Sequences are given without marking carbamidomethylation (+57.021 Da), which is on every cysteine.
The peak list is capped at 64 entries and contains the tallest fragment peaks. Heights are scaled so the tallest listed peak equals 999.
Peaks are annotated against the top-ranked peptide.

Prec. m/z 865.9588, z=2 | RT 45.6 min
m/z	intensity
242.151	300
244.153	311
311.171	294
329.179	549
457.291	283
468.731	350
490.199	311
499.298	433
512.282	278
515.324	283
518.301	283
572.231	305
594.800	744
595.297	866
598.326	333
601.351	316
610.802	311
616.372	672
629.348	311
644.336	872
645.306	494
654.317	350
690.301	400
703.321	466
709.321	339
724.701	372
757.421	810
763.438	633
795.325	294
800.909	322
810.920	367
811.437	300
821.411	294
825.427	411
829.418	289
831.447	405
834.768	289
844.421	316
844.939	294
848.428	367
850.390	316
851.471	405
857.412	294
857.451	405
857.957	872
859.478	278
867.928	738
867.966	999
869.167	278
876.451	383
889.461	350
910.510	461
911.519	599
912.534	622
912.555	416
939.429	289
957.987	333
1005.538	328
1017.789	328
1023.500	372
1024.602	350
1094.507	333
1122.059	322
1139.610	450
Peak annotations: 515.324 (y5) | 616.372 (y6) | 763.438 (y7) | 910.510 (y8) | 242.151 (b2) | 329.179 (b3) | 800.909 (y14-17(2+)) | 311.171 (b3-18) | 690.301 (b6-18) | 857.451 (precursor-17(2+))
Putative peptide: LQSYTDLFFTAVLGR
Conf.: high
Molecular formula: C81H123N19O23; Mass error: -0.5 ppm; Intensity explained: 16%; Cleavages seen: 6 of 14; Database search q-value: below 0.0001; Measured neutral mass: 1729.903 Da; Residues whose order the peaks leave open: L1-Q2, Y4-L7, A11-R15

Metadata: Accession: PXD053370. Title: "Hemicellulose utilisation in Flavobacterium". The sample is from Flavobacterium sp. F52. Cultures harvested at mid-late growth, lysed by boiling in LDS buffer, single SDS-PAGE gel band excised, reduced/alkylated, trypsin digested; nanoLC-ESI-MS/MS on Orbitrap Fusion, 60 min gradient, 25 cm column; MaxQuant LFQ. Recorded for this sample: strain: DSM2064 (UW101); material: whole cells; medium: minimal A medium with glucose. The proteins underwent trypsin digestion. Instrument = Orbitrap Fusion.